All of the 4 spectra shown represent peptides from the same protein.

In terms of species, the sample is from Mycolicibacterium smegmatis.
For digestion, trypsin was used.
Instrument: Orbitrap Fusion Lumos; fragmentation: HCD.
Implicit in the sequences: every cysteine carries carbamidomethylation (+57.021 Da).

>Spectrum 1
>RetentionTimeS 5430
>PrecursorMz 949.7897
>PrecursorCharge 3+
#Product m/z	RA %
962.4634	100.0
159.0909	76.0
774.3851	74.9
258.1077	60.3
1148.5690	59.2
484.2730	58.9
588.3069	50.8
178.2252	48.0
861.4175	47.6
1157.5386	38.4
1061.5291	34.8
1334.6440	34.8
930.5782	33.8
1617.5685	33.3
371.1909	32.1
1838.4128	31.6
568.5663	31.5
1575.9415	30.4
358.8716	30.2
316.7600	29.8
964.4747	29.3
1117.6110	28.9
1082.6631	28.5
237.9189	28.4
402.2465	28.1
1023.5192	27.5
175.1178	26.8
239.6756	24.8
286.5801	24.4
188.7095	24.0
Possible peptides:
- AADLLASDWDVAADVWSVTSWGELNR 99%
Peaks accounted for: y1 = 175.1178 | y3 = 402.2465 | y5 = 588.3069 | y6 = 774.3851 | y7 = 861.4175 | y8 = 962.4634 | y9 = 1061.5291 | y10 = 1148.5690 | y11 = 1334.6440 | b3 = 258.1077 | b4 = 371.1909 | b5 = 484.2730 | b11 = 1157.5386 | Imm-W = 159.0909

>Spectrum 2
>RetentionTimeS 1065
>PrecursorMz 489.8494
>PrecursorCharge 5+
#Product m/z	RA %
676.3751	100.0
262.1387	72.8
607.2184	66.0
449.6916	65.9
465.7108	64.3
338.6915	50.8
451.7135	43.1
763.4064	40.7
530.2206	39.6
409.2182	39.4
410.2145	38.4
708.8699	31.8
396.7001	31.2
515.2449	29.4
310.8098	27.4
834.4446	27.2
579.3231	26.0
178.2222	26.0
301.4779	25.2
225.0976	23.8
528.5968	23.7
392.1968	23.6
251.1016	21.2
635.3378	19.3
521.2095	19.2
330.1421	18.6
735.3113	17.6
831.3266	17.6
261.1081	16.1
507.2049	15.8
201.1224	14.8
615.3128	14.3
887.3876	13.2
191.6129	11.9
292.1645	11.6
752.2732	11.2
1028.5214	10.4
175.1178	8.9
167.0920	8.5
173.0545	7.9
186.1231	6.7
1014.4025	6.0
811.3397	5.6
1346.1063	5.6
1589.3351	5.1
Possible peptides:
- GKSHPGGGDHVFIQGHASPGIYAR 99%
Peaks accounted for: y1 = 175.1178 | y3 = 409.2182 | y5 = 579.3231 | y6 = 676.3751 | y6(2+) = 338.6915 | y7 = 763.4064 | y8 = 834.4446 | y10 = 1028.5214 | y12(2+) = 635.3378 | y13(2+) = 708.8699 | b2 = 186.1231 | b4 = 410.2145 | b10(2+) = 465.7108 | b10(3+) = 310.8098 | b11(2+) = 515.2449 | GD internal = 173.0545 | SH internal = 225.0976 | PGGGDH internal = 521.2095

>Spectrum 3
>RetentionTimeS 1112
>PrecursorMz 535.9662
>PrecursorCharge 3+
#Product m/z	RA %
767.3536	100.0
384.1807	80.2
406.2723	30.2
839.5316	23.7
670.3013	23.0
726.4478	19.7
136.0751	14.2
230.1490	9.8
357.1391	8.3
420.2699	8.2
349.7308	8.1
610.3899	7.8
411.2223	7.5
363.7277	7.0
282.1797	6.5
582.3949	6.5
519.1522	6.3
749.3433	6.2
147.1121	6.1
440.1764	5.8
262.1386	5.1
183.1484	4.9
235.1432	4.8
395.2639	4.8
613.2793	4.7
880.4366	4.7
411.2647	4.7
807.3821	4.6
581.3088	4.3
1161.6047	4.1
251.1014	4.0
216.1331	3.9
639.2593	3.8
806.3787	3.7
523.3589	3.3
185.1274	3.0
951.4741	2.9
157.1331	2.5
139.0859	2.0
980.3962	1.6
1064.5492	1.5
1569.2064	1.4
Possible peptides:
- TKSKPLALPGSDTYK 99%
Peaks accounted for: y1 = 147.1121 | y3 = 411.2223 | y5 = 613.2793 | y6 = 670.3013 | y7 = 767.3536 | y7(2+) = 384.1807 | y8 = 880.4366 | y9 = 951.4741 | y10 = 1064.5492 | y11 = 1161.6047 | y11(2+) = 581.3088 | b2 = 230.1490 | b7 = 726.4478 | b7(2+) = 363.7277 | b8 = 839.5316 | b8(2+) = 420.2699 | y7-H2O = 749.3433 | b8-H2O(2+) = 411.2647 | LA-CO internal = 157.1331 | LA internal = 185.1274 | KS internal = 216.1331 | PLA internal = 282.1797 | PGSD internal = 357.1391 | PLAL internal = 395.2639 | Imm-Y = 136.0751

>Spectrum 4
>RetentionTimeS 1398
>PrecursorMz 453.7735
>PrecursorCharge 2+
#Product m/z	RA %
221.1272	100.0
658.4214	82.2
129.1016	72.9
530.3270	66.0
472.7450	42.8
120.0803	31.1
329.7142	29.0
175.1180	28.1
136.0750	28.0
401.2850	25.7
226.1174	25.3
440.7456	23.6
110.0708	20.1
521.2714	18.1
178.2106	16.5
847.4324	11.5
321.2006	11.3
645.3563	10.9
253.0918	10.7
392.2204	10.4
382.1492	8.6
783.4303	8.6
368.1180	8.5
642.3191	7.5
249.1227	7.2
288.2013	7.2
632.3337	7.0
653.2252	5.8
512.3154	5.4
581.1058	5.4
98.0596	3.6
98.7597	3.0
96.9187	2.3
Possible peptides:
- TFKELLR 99%
Peaks accounted for: y1 = 175.1180 | y2 = 288.2013 | y3 = 401.2850 | y4 = 530.3270 | y5 = 658.4214 | y5(2+) = 329.7142 | b2 = 249.1227 | y4-H2O = 512.3154 | y5-NH3(2+) = 321.2006 | a2 = 221.1272 | Imm-F = 120.0803

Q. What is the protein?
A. Pyruvate dehydrogenase E1 component (aceE, A0R0B0).

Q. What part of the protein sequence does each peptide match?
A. GKSHPGGGDHVFIQGHASPGIYAR (155-178), TKSKPLALPGSDTYK (501-515), TFKELLR (535-541), AADLLASDWDVAADVWSVTSWGELNR (777-802).

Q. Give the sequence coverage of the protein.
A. 72 of 929 residues, which is 8%.